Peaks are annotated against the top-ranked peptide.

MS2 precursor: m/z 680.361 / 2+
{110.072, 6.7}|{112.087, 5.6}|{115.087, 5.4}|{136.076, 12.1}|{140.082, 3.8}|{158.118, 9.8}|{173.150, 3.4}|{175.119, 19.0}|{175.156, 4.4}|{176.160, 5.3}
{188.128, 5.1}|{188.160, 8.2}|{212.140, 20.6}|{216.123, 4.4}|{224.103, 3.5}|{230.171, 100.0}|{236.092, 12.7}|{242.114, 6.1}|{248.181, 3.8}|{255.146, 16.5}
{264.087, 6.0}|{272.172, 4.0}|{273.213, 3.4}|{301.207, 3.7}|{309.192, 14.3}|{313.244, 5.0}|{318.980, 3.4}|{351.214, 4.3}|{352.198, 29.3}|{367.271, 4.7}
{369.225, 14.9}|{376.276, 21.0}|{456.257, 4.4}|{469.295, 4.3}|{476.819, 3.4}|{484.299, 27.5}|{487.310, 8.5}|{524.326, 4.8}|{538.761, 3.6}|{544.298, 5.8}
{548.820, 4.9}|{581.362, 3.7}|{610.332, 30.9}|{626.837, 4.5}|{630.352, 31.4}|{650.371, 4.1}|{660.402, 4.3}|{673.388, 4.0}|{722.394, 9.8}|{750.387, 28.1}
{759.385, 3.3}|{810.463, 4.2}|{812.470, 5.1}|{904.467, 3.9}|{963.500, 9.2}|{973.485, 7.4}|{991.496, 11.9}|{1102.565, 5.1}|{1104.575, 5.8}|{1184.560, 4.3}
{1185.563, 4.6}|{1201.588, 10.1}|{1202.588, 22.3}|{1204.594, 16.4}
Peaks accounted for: 175.119 = y1+ +R, 272.172 = y2+ +P, 369.225 = y3+ +P, 456.257 = y4+ +S, 610.332 = y6+ +PG, 750.387 = b3+ +(tmt)-YEK(succ), 904.467 = b5+ +PG, 991.496 = b6+ +S, 255.146 = y2-NH3+, 351.214 = y3-H2O+, 352.198 = y3-NH3+, 973.485 = b6-H2O+, 722.394 = a3+, 963.500 = a6+, 224.103 = internal PGS-H2O, 242.114 = internal PGS, 112.087 = imm. R-NH3, 136.076 = imm. Y, 230.171 = cleaved tag
Peptide call: (tmt)-YEK(succ)PGSPPR (90%)
Modified residues: a TMT 6/10/11-plex tag on the N-terminus and succinylation on K3 | Intensity explained: 48% | Measured neutral mass: 1358.707 Da | Order not fixed by the main ion series: Y1-K3, P4-G5

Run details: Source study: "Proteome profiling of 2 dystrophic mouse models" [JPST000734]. This one is from Mus musculus. Sample conditions: strain: C57BL/6 background; material: tibialis anterior muscle; health: mixed: healthy and Duchenne muscular dystrophy models; time: 16 weeks of age; multiplexed genotypes: wild type, mdx, mdx52 (3 mice each); fraction: IEF fraction 53. Enzyme used for proteolysis: trypsin. Fragmentation: HCD; instrument: Q Exactive.